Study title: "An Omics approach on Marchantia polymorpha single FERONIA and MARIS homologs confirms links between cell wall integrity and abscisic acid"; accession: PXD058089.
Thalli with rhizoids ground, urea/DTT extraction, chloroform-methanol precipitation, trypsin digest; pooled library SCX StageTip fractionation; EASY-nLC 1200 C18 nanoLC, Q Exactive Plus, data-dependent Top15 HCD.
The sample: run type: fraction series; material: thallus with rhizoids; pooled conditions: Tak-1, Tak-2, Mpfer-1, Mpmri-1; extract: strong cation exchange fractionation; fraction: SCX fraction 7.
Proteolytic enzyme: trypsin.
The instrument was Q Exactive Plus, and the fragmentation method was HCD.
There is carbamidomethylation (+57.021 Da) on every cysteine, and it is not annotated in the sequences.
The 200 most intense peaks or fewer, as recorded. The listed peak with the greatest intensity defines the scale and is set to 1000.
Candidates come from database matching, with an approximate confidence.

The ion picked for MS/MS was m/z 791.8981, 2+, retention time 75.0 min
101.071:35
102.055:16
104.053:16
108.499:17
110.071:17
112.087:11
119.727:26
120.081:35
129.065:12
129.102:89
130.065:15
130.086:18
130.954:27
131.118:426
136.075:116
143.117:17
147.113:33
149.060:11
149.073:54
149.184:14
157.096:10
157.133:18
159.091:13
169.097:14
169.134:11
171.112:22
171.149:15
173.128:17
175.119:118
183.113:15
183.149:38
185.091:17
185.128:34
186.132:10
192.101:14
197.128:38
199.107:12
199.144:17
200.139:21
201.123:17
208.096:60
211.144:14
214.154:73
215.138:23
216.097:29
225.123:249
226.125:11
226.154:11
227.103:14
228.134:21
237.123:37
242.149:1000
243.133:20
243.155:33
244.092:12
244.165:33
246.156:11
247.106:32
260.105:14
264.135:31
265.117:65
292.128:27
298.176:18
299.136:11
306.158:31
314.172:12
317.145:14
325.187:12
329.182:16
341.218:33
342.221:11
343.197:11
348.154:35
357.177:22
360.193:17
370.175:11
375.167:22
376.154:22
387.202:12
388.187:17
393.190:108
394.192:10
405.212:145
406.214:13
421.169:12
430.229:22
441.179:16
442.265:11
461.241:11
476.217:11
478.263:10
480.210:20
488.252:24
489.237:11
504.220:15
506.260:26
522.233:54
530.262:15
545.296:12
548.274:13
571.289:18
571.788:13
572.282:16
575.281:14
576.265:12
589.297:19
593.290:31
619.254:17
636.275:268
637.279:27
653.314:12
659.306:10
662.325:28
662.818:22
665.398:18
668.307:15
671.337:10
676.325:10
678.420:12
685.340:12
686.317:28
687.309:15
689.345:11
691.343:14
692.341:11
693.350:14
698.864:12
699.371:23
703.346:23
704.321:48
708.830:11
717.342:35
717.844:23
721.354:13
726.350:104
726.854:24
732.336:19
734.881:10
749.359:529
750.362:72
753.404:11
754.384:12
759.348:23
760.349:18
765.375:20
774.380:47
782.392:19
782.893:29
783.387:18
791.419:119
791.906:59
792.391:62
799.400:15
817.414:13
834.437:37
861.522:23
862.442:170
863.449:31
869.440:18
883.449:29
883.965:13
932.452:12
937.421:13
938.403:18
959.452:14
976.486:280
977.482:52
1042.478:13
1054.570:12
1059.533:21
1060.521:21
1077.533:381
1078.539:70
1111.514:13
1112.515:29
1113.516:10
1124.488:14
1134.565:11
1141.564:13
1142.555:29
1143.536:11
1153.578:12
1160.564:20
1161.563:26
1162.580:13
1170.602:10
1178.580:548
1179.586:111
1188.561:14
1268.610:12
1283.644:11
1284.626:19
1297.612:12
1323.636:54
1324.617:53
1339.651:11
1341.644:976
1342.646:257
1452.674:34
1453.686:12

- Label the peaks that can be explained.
  175.119 y(1) +R, 306.158 y(2) +M, 393.190 y(3) +S, 522.233 y(4) +E, 636.275 y(5) +N, 749.359 y(6) +I, 862.442 y(7) +I, 976.486 y(8) +N, 1077.533 y(9) +T, 1178.580 y(10) +T, 1341.644 y(11) +Y, 242.149 b(2) +LQ, 405.212 b(3) +Y, 506.260 b(4) +T, 721.354 b(6) +TN, 834.437 b(7) +I, 504.220 y(4)-H2O, 619.254 y(5)-NH3, 732.336 y(6)-NH3, 959.452 y(8)-NH3, 530.262 y(9)-H2O^2, 1160.564 y(10)-H2O, 1161.563 y(10)-NH3, 1323.636 y(11)-H2O, 1324.617 y(11)-NH3, 662.325 y(11)-H2O^2, 662.818 y(11)-NH3^2, 1452.674 y(12)-NH3, 726.350 y(12)-H2O^2, 225.123 b(2)-NH3, 387.202 b(3)-H2O, 388.187 b(3)-NH3, 488.252 b(4)-H2O, 489.237 b(4)-NH3, 589.297 b(5)-H2O, 703.346 b(6)-H2O, 704.321 b(6)-NH3, 817.414 b(7)-NH3, 214.154 a(2), 478.263 a(4), 693.350 a(6), 782.893 parent-H2O^2, 200.139 internal-NI-CO, 216.097 internal-TN, 228.134 internal-NI, 237.123 internal-YT-CO, 244.092 internal-NE, 247.106 internal-YT-H2O, 264.135 internal-QY-CO, 265.117 internal-YT, 292.128 internal-QY, 299.136 internal-TTN-H2O, 317.145 internal-TTN, 329.182 internal-TNI, 341.218 internal-NII, 357.177 internal-INE, 430.229 internal-TTNI, 442.265 internal-TNII, 480.210 internal-YTTN, 101.071 immonium Q, 102.055 immonium E, 104.053 immonium M, 112.087 immonium R-NH3, 136.075 immonium Y, 226.125 b(2)-NH3 M+1, 243.155 b(2) M+1, 342.221 internal-NII M+1, 394.192 y(3) M+1, 406.214 b(3) M+1, 637.279 y(5) M+1, 726.854 y(12)-H2O^2 M+1, 750.362 y(6) M+1, 783.387 parent-H2O^2 M+1, 863.449 y(7) M+1, 977.482 y(8) M+1, 1078.539 y(9) M+1, 1179.586 y(10) M+1, 1342.646 y(11) M+1, 1453.686 y(12)-NH3 M+1

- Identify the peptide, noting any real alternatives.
  #1 LQYTTNIINESMR | 99%

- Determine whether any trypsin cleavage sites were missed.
  Count: 0.

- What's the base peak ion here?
  You are looking at b(2) at m/z 242.149, which corresponds to the first 2 residues (LQ), charge 1+.

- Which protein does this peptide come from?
  Cytochrome P450 (Mp_4g11500, A0AAF6B8U3), residues 458 to 470; number of other genes with the same peptide: 1.

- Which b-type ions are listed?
  b2, b3, b4, b6 and b7.